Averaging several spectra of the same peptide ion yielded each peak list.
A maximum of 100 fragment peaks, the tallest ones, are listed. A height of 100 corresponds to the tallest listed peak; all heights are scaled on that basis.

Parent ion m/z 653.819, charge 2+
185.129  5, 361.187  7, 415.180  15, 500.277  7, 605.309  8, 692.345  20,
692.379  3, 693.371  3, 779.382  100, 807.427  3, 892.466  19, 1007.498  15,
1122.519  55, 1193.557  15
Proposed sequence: LADDISSMIADR
Confidence: 0.99
Competing matches: -
Modifications: none; Bonds covered: 8 of 11; Order taken from the database: M8-I9, A10-R12
Peak assignments: 185.129 (b2), 361.187 (y3), 415.180 (b4), 605.309 (y5), 692.345 (y6), 779.382 (y7), 892.466 (y8), 1007.498 (y9), 1122.519 (y10), 1193.557 (y11)

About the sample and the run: The sample originates from Zea mays. Fragmentation was done with CID.